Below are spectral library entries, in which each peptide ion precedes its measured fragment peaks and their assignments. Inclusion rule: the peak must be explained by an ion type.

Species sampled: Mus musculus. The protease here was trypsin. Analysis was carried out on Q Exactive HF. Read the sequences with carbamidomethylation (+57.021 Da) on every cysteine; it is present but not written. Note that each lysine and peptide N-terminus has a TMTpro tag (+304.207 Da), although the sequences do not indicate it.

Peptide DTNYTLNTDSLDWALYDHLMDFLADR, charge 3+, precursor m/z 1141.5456
120.081 (9) "immonium F"
136.076 (32) "immonium Y"
158.092 (7) "y1-NH3"
159.092 (60) "immonium W"
175.119 (63) "y1"
216.098 (16) "TN internal"
223.155 (6) "HL-CO internal"
228.134 (6) "LN internal"
251.150 (9) "HL internal"
253.093 (12) "DH internal"
258.123 (9) "WA internal"
290.146 (7) "y2"
302.113 (9) "DW internal"
305.214 (11) "tag ion"
316.150 (7) "DSL internal"
361.183 (13) "y3"
366.177 (7) "DHL internal"
373.150 (8) "DWA internal"
416.156 (11) "YDH internal"
420.241 (30) "b1"
474.267 (11) "y4"
521.289 (10) "b2"
529.241 (7) "LYDH internal"
559.277 (10) "y9 2+"
621.336 (100) "y5"
635.332 (60) "b3"
698.323 (7) "y11 2+"
736.363 (20) "y6"
770.401 (20) "a4"
798.396 (59) "b4"
867.403 (51) "y7"
871.448 (7) "a5"
881.433 (35) "b5-H2O"
899.443 (72) "b5"
980.487 (39) "y8"
984.532 (6) "a6"
994.517 (17) "b6-H2O"
1012.528 (51) "b6"
1117.546 (84) "y9"
1126.570 (27) "b7"
1227.619 (6) "b8"
1232.573 (37) "y10"
1342.645 (15) "b9"
1395.636 (44) "y11"
1411.665 (6) "b10-H2O"
1508.721 (34) "y12"
1579.758 (25) "y13"
1657.789 (19) "b12"
1765.838 (16) "y14"
1880.865 (9) "y15"
Confidence: firm